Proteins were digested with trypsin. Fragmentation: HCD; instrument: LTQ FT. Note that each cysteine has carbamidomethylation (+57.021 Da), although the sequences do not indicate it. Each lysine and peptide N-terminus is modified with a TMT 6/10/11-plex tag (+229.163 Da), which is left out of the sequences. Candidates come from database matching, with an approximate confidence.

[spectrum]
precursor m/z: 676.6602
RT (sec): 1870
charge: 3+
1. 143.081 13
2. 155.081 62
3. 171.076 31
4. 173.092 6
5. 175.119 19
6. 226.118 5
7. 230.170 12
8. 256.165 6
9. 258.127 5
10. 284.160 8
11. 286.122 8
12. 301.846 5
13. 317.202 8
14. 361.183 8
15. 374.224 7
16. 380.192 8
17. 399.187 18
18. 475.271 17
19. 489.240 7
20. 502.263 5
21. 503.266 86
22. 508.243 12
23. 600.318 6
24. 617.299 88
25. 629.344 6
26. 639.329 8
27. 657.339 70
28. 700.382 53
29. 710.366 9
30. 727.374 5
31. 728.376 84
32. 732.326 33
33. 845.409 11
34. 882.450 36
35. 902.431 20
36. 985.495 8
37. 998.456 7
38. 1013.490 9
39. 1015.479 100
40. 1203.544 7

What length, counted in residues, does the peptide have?
19 residues in total.

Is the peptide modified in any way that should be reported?
Yes, this peptide has oxidation on P10.

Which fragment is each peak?
y1 +R (175.119); y3 +GE (361.183); y4 +Q (489.240); y6 +GA (617.299); y7 +D (732.326); y8 +L (845.409); y9 +G (902.431); y10 +P[Oxidation] (1015.479); y10^2+ (508.243); y12 +GM (1203.544); b1 +S (317.202); b2 +G (374.224); b3 +E (503.266); b4 +P (600.318); b5 +G (657.339); b6 +A (728.376); b8 +PG (882.450); b9 +M (1013.490); y10-17 (998.456); b5-18 (639.329); b6-18 (710.366); a3 (475.271); a5 (629.344); a6 (700.382); a9 (985.495); int P[Oxidation]G-28 (143.081); int PG (155.081); int P[Oxidation]G (171.076); int PGA (226.118); int P[Oxidation]GL (284.160); int PGM (286.122); int PGAPG (380.192); int P[Oxidation]GLD (399.187); whole tag (230.170)

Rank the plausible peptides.
SGEPGAPGMP[Oxidation]GLDGAQGER (99%)

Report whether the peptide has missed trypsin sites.
None.